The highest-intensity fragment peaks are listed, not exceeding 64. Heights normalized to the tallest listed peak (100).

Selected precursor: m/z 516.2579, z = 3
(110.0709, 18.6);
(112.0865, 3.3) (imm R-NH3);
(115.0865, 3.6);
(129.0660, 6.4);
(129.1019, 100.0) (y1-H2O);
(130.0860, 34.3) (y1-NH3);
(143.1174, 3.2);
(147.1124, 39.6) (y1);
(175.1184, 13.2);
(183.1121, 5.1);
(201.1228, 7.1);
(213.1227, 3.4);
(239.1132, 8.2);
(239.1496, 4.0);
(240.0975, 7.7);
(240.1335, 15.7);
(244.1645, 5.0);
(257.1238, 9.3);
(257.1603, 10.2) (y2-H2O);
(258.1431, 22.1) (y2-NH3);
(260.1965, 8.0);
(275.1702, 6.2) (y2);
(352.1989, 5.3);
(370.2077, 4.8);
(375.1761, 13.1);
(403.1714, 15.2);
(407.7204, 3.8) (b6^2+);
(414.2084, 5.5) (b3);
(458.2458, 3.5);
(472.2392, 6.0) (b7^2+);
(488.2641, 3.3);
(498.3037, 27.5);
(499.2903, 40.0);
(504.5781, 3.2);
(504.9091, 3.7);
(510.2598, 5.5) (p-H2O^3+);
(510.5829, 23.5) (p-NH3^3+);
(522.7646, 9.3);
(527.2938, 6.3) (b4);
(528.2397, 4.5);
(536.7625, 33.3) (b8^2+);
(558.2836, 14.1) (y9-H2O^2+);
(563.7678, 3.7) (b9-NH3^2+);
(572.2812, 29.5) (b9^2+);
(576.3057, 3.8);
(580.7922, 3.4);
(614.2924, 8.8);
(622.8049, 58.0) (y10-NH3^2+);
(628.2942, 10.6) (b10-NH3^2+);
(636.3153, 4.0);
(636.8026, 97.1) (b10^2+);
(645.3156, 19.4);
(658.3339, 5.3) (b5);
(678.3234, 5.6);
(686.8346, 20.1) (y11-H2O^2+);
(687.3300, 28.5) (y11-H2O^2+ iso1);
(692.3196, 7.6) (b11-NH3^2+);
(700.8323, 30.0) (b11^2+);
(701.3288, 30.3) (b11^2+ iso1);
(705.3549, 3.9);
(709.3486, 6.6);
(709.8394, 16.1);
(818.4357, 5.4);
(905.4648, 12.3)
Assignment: REQLMREEAEQK, 0.99
Modified residues: none | Monoisotopic mass: 1545.7569 Da | Precursor mass error: -3.3 ppm | Intensity explained: 65% | Bonds covered: 9 of 11 | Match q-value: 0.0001 | Source protein: Caprin-1 (CAPRIN1, Q14444) | Position in protein: 133-144 | Neutral mass: 1545.752 Da | Residues the ladder does not order: R1-Q3

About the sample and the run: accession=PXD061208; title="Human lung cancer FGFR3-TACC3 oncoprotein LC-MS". The biological material was derived from Homo sapiens. Sample details: strain: A549; material: cell lysate immunoprecipitate; genotype: FGFR3 overexpression; extract: anti-FLAG immunoprecipitation. Protease used: trypsin. Fragmentation: HCD; instrument: Orbitrap Exploris 480.